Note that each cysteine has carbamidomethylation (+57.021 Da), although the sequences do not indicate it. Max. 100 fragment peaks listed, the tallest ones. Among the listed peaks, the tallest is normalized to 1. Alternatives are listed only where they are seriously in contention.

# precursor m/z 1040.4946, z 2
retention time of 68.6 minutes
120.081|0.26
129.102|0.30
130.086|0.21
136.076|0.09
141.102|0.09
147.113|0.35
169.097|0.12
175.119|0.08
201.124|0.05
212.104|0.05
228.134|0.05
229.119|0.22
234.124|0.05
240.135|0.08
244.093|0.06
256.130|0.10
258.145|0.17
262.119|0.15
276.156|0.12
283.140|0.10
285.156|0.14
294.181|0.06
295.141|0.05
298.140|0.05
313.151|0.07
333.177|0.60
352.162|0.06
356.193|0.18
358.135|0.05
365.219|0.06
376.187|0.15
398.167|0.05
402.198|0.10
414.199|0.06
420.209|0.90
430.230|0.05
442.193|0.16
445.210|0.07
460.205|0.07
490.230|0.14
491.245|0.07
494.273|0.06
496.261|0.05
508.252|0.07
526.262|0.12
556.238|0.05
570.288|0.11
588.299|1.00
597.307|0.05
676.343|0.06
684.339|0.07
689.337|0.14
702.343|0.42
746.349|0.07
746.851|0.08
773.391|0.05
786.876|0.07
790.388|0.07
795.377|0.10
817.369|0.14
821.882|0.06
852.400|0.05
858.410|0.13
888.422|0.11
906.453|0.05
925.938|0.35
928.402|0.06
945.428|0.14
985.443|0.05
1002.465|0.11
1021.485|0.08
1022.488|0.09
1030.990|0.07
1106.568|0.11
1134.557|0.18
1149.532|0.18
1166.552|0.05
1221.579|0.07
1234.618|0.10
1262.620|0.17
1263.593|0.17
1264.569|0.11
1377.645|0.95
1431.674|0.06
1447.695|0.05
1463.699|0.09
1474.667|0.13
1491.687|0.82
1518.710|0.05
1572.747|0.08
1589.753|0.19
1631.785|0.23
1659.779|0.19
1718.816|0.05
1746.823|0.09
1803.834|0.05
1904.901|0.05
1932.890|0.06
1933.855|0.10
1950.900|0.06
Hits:
- LDFNPDRYLQDNPASGEK picked at isotope +1 0.90
Monoisotopic mass: 2077.9705 Da | Explained intensity: 77% | Source protein: Lanosterol 14-alpha demethylase (CYP51A1, Q16850) | Protein positions: 425-442 | Precursor neutral mass: 2078.975 Da (M+1 peak)
Interpreted peaks: 120.081 -> Imm-F | 129.102 -> y(1)-H2O | 130.086 -> y(1)-NH3 | 136.076 -> Imm-Y | 141.102 -> PA-CO internal | 147.113 -> y(1) | 169.097 -> PA internal | 201.124 -> a(2) | 212.104 -> NP internal | 229.119 -> b(2) | 234.124 -> FN-CO internal | 244.093 -> QD internal | 256.130 -> PAS internal | 258.145 -> y(2)-H2O | 262.119 -> FN internal | 276.156 -> y(2) | 283.140 -> NPA internal | 313.151 -> PASG internal | 333.177 -> y(3) | 358.135 -> QDN internal | 376.187 -> b(3) | 398.167 -> DNPA internal | 402.198 -> y(4)-H2O | 420.209 -> y(4) | 442.193 -> PASGE internal | 490.230 -> b(4) | 491.245 -> y(5) | 570.288 -> y(6)-H2O | 588.299 -> y(6) | 702.343 -> y(7) | 746.349 -> b(12) 2+ | 746.851 -> y(13) 2+ | 773.391 -> PDRYLQ internal | 786.876 -> y(14)-NH3 2+ | 795.377 -> y(14) 2+ | 817.369 -> y(8) | 821.882 -> b(14)-NH3 2+ | 852.400 -> y(15) 2+ | 858.410 -> b(7) | 925.938 -> y(16) 2+ | 928.402 -> y(9)-NH3 | 945.428 -> y(9) | 1030.990 -> precursor-H2O 2+ | 1106.568 -> a(9) | 1134.557 -> b(9) | 1221.579 -> y(11) | 1234.618 -> a(10) | 1262.620 -> b(10) | 1377.645 -> b(11) | 1463.699 -> a(12) | 1474.667 -> b(12)-NH3 | 1491.687 -> b(12) | 1589.753 -> y(14) | 1631.785 -> a(14) | 1659.779 -> b(14) | 1718.816 -> a(15) | 1746.823 -> b(15) | 1803.834 -> b(16) | 1932.890 -> b(17)

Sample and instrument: The sample was obtained from Homo sapiens. Experimental condition: clinical group: histologically normal; time: fetal; material: liver; extract: basic reversed-phase peptide fractionation; method: basic reversed-phase fractionation, LTQ Orbitrap Elite; fraction: 09. Digestion protease: trypsin. Dissociation method: HCD.